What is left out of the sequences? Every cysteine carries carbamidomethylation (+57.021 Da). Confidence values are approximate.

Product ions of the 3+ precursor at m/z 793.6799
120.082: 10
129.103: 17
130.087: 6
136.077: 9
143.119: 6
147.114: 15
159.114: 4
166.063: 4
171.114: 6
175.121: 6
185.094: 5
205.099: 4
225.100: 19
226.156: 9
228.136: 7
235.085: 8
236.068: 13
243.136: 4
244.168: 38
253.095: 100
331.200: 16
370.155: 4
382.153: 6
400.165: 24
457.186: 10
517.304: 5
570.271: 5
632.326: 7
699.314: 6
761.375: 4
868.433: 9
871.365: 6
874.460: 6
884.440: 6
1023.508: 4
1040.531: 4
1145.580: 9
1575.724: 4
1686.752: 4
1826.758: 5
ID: no reliable match

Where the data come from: The specimen is from Homo sapiens. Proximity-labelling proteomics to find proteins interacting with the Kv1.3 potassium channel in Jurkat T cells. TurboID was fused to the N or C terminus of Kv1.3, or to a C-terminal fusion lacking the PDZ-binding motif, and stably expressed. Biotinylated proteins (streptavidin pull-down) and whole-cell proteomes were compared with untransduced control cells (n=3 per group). Recorded for this sample: strain: Jurkat clone E6-1; material: cells; medium: RPMI-1640 with 10% FBS. Digestion enzyme: trypsin. Data were collected on Q Exactive. Processing: isotope clusters collapsed and converted to charge 1; other peaks left as measured.